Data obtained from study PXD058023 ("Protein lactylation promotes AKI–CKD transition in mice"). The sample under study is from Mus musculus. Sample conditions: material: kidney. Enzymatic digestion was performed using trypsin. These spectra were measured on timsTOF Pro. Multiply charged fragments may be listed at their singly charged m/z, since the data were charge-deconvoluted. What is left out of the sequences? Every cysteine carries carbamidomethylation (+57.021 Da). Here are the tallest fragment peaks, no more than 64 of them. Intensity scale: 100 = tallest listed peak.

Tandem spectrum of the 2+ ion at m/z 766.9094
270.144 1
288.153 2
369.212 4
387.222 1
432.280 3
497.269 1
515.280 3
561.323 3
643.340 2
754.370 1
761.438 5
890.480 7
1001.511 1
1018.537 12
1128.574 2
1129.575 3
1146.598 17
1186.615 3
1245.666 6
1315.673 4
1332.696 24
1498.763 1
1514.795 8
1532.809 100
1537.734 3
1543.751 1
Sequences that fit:
1) SISVQQEK(lac)ETIAK (confidence 75%)
Measured neutral mass: 1531.804 Da
Fragment ions: 270.144: b3-18, 288.153: b3, 369.212: b4-18, 387.222: b4, 432.280: y4, 497.269: b5-18, 515.280: b5, 561.323: y5, 643.340: b6, 754.370: b7-18, 761.438: y6, 890.480: y7, 1001.511: y8-17, 1018.537: y8, 1129.575: y9-17, 1146.598: y9, 1245.666: y10, 1315.673: b11, 1332.696: y11, 1532.809: parent